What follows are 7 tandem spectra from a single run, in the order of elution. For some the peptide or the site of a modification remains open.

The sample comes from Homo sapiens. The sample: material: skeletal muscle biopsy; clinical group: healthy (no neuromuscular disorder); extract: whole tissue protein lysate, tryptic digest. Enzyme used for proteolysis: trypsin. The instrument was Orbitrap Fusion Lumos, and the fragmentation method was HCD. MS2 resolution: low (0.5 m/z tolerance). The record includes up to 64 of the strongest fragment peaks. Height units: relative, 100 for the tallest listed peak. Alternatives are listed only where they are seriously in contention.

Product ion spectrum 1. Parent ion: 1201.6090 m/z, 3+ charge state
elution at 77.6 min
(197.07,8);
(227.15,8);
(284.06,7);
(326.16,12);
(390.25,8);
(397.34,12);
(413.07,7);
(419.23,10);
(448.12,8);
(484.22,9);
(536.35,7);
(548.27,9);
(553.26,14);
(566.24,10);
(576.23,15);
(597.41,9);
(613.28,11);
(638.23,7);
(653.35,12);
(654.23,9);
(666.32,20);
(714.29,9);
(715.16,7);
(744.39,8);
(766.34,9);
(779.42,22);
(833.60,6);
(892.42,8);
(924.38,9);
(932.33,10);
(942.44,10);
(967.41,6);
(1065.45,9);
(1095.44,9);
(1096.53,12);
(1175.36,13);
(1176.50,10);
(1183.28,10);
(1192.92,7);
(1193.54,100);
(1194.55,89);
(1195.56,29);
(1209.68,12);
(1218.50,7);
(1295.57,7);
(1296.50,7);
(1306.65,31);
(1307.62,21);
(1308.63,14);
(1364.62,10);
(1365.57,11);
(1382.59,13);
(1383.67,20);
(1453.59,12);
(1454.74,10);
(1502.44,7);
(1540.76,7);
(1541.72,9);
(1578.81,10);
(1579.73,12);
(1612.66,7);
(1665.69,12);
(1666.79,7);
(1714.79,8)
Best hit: KGSAGPDTPIGNLSSPVSPVEASFLPENSLSFQGSK as its M+1 isotope
Probability: 80%
Other possibilities: none of these - 20%
Fragment matches: [(419.23, "y(4)"), (566.24, "y(5)"), (653.35, "y(6)"), (766.34, "y(7)"), (967.41, "y(9)"), (484.22, "y(9)++"), (1096.53, "y(10)"), (1193.54, "y(11)"), (597.41, "y(11)++"), (1306.65, "y(12)"), (1453.59, "y(13)"), (1540.76, "y(14)"), (613.28, "b(7)"), (714.29, "b(8)"), (924.38, "b(10)"), (1095.44, "b(12)"), (1295.57, "b(14)"), (1382.59, "b(15)"), (1578.81, "b(17)"), (833.60, "b(18)++"), (326.16, "b(4)-H2O"), (1364.62, "b(15)-H2O"), (1365.57, "b(15)-NH3"), (548.27, "y(5)-H2O or b(12)++"), (1665.69, "b(18) or y(33)++"), (1194.55, "y(11) 13C"), (1307.62, "y(12) 13C"), (1454.74, "y(13) 13C"), (1579.73, "b(17) 13C")]

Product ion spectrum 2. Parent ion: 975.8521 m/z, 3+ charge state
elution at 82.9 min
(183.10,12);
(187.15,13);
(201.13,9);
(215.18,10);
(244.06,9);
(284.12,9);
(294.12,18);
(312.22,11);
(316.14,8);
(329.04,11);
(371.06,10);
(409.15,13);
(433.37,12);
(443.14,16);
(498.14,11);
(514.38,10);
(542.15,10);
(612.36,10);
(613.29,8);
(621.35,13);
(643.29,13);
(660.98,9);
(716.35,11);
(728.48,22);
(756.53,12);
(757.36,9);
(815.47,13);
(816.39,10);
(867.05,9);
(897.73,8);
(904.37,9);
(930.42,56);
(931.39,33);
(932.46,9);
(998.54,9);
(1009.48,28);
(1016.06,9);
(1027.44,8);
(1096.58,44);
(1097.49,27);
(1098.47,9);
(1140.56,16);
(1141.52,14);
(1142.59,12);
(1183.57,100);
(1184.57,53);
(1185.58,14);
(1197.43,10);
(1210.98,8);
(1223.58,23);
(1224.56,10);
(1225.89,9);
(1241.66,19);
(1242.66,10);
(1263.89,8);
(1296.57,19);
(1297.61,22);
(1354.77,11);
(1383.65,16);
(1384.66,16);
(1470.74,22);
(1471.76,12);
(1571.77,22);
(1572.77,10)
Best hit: YRIPADVDPLTITSSLSSD[-18.0106]GVLTVNGPR
Probability: 85%
Other possibilities: none of these - 15%
Fragment matches: [(329.04, "y(3)"), (443.14, "y(4)"), (542.15, "y(5)"), (643.29, "y(6)"), (756.53, "y(7)"), (1009.48, "y(10)"), (1096.58, "y(11)"), (1183.57, "y(12)"), (1296.57, "y(13)"), (1383.65, "y(14)"), (1470.74, "y(15)"), (1571.77, "y(16)"), (716.35, "b(6)"), (930.42, "b(8)"), (1027.44, "b(9)"), (514.38, "b(9)++"), (1140.56, "b(10)"), (1241.66, "b(11)"), (621.35, "b(11)++"), (1354.77, "b(12)"), (728.48, "b(13)++"), (1223.58, "b(11)-H2O"), (815.47, "b(7) or b(15)++"), (998.54, "y(20)++ or b(19)-H2O++"), (931.39, "b(8) 13C"), (1097.49, "y(11) 13C"), (1141.52, "b(10) 13C"), (1184.57, "y(12) 13C"), (1242.66, "b(11) 13C"), (1384.66, "y(14) 13C"), (1471.76, "y(15) 13C"), (1572.77, "y(16) 13C")]

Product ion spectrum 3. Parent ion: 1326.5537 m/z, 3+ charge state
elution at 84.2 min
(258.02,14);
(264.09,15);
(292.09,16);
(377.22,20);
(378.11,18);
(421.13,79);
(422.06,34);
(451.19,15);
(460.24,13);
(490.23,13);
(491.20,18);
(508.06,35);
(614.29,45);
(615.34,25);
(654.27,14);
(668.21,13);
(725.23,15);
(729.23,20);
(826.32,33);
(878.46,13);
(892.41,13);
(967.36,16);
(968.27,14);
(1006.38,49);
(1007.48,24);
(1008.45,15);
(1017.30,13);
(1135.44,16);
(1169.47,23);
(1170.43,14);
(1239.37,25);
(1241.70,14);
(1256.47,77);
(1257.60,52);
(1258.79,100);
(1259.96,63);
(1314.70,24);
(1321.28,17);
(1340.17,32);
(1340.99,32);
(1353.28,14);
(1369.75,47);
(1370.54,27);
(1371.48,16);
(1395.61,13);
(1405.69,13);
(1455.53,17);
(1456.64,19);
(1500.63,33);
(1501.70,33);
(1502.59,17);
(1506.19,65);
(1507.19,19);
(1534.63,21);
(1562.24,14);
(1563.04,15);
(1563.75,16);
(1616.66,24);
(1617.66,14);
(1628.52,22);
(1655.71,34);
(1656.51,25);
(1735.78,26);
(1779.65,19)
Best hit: C[+57.0215]PYSC[+57.0215]WLTTEYPGHYGEEMDMISYN[+0.9840]YDYYIR
Probability: 70%
Other possibilities: none of these - 30%
Fragment matches: [(451.19, "y(3)"), (614.29, "y(4)"), (729.23, "y(5)"), (892.41, "y(6)"), (1616.66, "y(12)"), (1258.79, "y(20)++"), (1455.53, "y(23)++"), (1506.19, "y(24)++"), (1563.04, "y(25)++"), (1655.71, "y(26)++"), (1735.78, "y(27)++"), (1779.65, "y(28)++"), (258.02, "b(2)"), (421.13, "b(3)"), (508.06, "b(4)"), (668.21, "b(5)"), (967.36, "b(7)"), (1169.47, "b(9)"), (490.23, "b(4)-H2O"), (1395.61, "b(23)-H2O++"), (1534.63, "b(25)-H2O++"), (1239.37, "b(20)++ or y(9)-H2O"), (1617.66, "y(12) 13C")]

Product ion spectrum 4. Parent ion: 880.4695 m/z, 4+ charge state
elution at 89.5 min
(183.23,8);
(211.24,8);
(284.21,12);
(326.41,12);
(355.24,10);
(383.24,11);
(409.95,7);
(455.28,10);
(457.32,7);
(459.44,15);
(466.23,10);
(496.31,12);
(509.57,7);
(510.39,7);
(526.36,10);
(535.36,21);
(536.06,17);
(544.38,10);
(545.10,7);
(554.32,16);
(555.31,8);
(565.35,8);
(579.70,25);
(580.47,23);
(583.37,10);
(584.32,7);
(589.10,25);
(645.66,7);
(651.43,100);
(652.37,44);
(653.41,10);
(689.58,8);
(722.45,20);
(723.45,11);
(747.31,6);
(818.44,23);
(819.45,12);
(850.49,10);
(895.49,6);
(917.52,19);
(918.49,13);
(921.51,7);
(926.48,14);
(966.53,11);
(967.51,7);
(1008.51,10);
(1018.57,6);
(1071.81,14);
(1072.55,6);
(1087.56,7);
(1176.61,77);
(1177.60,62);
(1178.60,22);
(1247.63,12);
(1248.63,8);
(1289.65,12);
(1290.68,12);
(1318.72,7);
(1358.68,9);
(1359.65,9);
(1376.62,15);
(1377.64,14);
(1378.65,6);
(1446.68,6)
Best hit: LPPGVDPAAVTSALSPEGVLSIQAAPASAQAPPPAAAK as its M+1 isotope
Probability: 50%
Other possibilities: LPPGVDPAAVTSALSPEGVLSIQ[+0.9840]AAPASAQAPPPAAAK - 15%; none of these - 35%
Deamidation and a 13C precursor both add about 1 Da.
Fragment matches (first sequence): [(457.32, "y(5)"), (554.32, "y(6)"), (651.43, "y(7)"), (326.41, "y(7)++"), (722.45, "y(8)"), (850.49, "y(9)"), (921.51, "y(10)"), (1008.51, "y(11)"), (1247.63, "y(14)"), (1318.72, "y(15)"), (1446.68, "y(16)"), (1071.81, "y(23)++"), (211.24, "b(2)"), (747.31, "b(8)"), (818.44, "b(9)"), (917.52, "b(10)"), (459.44, "b(10)++"), (1018.57, "b(11)"), (1289.65, "b(14)"), (1376.62, "b(15)"), (1087.56, "b(12)-H2O"), (1358.68, "b(15)-H2O"), (589.10, "y(13)++ or b(13)++"), (1176.61, "y(13) or b(13)"), (555.31, "y(6) 13C"), (652.37, "y(7) 13C"), (723.45, "y(8) 13C"), (819.45, "b(9) 13C"), (918.49, "b(10) 13C"), (1248.63, "y(14) 13C"), (1290.68, "b(14) 13C"), (1377.64, "b(15) 13C")]

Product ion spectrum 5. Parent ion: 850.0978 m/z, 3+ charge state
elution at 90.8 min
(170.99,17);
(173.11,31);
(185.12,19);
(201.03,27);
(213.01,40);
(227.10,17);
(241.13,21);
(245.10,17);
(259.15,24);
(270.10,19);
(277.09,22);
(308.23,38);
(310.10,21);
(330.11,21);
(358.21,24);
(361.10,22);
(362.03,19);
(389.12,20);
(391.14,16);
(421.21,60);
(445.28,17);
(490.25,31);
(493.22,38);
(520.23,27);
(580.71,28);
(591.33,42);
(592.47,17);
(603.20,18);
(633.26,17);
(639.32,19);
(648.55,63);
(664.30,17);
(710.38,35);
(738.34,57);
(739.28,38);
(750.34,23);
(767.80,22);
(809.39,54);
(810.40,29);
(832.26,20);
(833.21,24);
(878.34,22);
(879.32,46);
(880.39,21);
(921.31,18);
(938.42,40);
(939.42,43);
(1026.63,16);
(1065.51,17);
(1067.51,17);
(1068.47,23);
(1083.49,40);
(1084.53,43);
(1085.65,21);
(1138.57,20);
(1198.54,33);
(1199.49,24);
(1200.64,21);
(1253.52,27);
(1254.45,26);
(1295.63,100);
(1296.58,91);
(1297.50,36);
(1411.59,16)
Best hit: GIHIVAFAEEADPDGFEFLETLK
Probability: 99%
Fragment matches: [(361.10, "y(3)"), (490.25, "y(4)"), (603.20, "y(5)"), (750.34, "y(6)"), (879.32, "y(7)"), (1026.63, "y(8)"), (1083.49, "y(9)"), (1198.54, "y(10)"), (1295.63, "y(11)"), (648.55, "y(11)++"), (170.99, "b(2)"), (308.23, "b(3)"), (421.21, "b(4)"), (520.23, "b(5)"), (591.33, "b(6)"), (738.34, "b(7)"), (809.39, "b(8)"), (938.42, "b(9)"), (1067.51, "b(10)"), (1138.57, "b(11)"), (1253.52, "b(12)"), (1065.51, "y(9)-H2O"), (639.32, "y(11)-H2O++"), (710.38, "a(7)"), (592.47, "b(6) 13C"), (810.40, "b(8) 13C"), (880.39, "y(7) 13C"), (1199.49, "y(10) 13C"), (1254.45, "b(12) 13C"), (1296.58, "y(11) 13C")]

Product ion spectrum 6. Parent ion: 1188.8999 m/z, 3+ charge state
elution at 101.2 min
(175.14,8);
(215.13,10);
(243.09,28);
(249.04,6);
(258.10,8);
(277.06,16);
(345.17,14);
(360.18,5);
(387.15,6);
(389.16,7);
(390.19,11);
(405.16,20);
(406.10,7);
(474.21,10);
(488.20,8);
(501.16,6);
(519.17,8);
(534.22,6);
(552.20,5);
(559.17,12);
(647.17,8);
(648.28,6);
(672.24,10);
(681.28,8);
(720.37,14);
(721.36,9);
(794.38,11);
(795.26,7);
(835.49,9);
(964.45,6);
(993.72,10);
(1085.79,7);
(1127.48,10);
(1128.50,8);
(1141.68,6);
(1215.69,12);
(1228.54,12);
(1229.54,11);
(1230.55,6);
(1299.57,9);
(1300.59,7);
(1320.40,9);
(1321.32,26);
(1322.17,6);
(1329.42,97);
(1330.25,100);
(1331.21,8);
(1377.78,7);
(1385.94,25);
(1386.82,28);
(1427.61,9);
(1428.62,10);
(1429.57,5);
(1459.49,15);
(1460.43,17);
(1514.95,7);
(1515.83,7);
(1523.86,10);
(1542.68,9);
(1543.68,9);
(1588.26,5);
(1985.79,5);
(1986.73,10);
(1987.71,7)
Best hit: IEFEQFLPMMQAISNN[+0.9840]KDQATYEDFVEGLR
Probability: 25%
Other possibilities: IEFEQFLPMMQAISN[+0.9840]NKDQATYEDFVEGLR - 25%; IEFEQFLPMMQAISNNKDQ[+0.9840]ATYEDFVEGLR - 20%; IEFEQFLPMMQ[+0.9840]AISNNKDQATYEDFVEGLR - 20%
Localization is not certain.
Fragment matches (first sequence): [(175.14, "y(1)"), (345.17, "y(3)"), (474.21, "y(4)"), (720.37, "y(6)"), (835.49, "y(7)"), (964.45, "y(8)"), (1127.48, "y(9)"), (1228.54, "y(10)"), (1299.57, "y(11)"), (1427.61, "y(12)"), (1542.68, "y(13)"), (1986.73, "y(17)"), (993.72, "y(17)++"), (1085.79, "y(19)++"), (1215.69, "y(21)++"), (1329.42, "y(23)++"), (1385.94, "y(24)++"), (1459.49, "y(25)++"), (1523.86, "y(26)++"), (1588.26, "y(27)++"), (243.09, "b(2)"), (390.19, "b(3)"), (519.17, "b(4)"), (647.17, "b(5)"), (794.38, "b(6)"), (501.16, "b(4)-H2O"), (215.13, "a(2)"), (795.26, "b(6) 13C"), (1128.50, "y(9) 13C"), (1229.54, "y(10) 13C"), (1300.59, "y(11) 13C"), (1428.62, "y(12) 13C"), (1543.68, "y(13) 13C"), (1987.71, "y(17) 13C")]

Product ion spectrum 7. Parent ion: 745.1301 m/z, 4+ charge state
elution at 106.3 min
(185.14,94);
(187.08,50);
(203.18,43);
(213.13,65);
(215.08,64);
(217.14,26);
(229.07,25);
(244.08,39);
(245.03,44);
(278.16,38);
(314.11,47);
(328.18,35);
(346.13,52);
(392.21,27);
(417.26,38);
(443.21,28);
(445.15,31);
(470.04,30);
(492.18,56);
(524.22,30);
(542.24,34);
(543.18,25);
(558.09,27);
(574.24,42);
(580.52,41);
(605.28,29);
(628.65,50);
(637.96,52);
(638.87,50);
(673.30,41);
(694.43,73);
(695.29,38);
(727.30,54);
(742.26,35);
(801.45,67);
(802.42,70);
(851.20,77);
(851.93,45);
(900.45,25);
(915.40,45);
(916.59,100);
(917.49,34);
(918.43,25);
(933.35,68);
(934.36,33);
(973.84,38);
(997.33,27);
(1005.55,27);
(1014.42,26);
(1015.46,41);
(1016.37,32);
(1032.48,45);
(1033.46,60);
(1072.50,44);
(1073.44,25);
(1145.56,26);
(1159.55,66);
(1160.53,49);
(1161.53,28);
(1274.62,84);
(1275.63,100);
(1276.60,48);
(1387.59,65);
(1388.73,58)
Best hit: VLETVFDEVIMVDVLDSGDSAHLTLMK as its M+1 isotope
Probability: 99%
Fragment matches: [(278.16, "y(2)"), (492.18, "y(4)"), (605.28, "y(5)"), (742.26, "y(6)"), (900.45, "y(8)"), (1015.46, "y(9)"), (1072.50, "y(10)"), (1159.55, "y(11)"), (1274.62, "y(12)"), (637.96, "y(12)++"), (1387.59, "y(13)"), (694.43, "y(13)++"), (801.45, "y(15)++"), (851.20, "y(16)++"), (916.59, "y(17)++"), (213.13, "b(2)"), (443.21, "b(4)"), (542.24, "b(5)"), (933.35, "b(8)"), (1032.48, "b(9)"), (1145.56, "b(10)"), (851.93, "b(15)++"), (997.33, "y(9)-H2O"), (1014.42, "b(9)-H2O"), (185.14, "a(2)"), (314.11, "a(3)"), (934.36, "b(8) 13C"), (1016.37, "y(9) 13C"), (1073.44, "y(10) 13C"), (1160.53, "y(11) 13C"), (1388.73, "y(13) 13C")]